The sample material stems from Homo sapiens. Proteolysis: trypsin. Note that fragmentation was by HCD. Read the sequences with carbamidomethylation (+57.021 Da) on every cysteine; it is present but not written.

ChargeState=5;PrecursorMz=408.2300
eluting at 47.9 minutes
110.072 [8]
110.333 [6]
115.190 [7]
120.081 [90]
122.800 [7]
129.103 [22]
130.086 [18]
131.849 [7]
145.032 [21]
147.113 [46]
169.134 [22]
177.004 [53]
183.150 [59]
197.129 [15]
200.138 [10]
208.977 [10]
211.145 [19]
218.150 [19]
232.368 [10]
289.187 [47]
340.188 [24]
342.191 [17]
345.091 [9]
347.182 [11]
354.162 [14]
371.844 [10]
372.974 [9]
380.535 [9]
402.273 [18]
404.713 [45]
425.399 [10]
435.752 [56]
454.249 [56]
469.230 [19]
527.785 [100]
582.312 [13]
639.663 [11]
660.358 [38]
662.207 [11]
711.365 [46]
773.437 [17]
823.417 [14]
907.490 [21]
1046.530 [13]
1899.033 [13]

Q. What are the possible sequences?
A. IHHHSVPVFIPLEEIAAK (good)

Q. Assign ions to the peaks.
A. 527.785 (b9++), 120.081 (imm F), 183.150 (int. IP-CO), 435.752 (y8++), 454.249 (b8++), 289.187 (y3), 711.365 (b6), 147.113 (y1), 404.713 (b7++), 660.358 (y6), 340.188 (int. PLE), 129.103 (y1-H2O), 169.134 (int. VP-CO), 907.490 (b8), 211.145 (int. IP), 469.230 (int. PLEE), 218.150 (y2), 130.086 (y1-NH3), 402.273 (y4), 773.437 (y7), 197.129 (int. VP), 582.312 (int. PLEEI), 347.182 (b6-H2O++), 200.138 (y2-H2O), 110.072 (imm H)

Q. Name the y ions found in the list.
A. y1, y2, y3, y4, y6, y7 and y8.